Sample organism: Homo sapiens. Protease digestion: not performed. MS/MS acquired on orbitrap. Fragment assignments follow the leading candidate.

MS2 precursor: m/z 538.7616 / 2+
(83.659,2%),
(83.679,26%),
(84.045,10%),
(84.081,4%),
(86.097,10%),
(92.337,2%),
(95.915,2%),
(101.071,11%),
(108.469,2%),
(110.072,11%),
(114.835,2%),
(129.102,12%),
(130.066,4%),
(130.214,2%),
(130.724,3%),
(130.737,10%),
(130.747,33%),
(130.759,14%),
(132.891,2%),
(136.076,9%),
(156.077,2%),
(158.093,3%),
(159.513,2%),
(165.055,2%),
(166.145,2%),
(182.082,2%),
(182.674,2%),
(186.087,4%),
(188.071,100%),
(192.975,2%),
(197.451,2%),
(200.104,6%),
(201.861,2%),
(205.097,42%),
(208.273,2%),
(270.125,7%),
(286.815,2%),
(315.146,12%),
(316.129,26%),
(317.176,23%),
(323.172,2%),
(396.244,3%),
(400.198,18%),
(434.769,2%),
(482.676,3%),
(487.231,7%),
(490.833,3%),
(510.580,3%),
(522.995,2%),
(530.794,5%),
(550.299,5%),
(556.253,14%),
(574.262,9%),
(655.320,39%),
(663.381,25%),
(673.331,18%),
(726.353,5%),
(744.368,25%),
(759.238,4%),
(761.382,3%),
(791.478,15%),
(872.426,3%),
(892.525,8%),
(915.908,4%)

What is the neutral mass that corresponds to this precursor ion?
1075.509 Da, the result of (m/z minus 1.00728) times 2.

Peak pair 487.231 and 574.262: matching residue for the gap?
The residue mass of serine (S) is 87.032, which matches the gap of 87.031.

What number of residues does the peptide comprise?
The peptide has 9 residues.

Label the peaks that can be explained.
[(205.097, "y1"), (400.198, "b3"), (487.231, "b4"), (574.262, "b5"), (673.331, "b6"), (744.368, "b7"), (872.426, "b8"), (315.146, "y2-H2O"), (316.129, "y2-NH3"), (556.253, "b5-H2O"), (655.320, "b6-H2O"), (726.353, "b7-H2O"), (84.045, "imm Q-NH3"), (101.071, "imm Q"), (110.072, "imm H"), (136.076, "imm Y")]

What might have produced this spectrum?
YVHSSVAQW
Confidence in the match: near certain, 99%

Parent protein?
C-Jun-amino-terminal kinase-interacting protein 4 (SPAG9, O60271), residues 982 to 990.

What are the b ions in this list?
b3, b4, b5, b6, b7 and b8.

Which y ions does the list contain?
y1.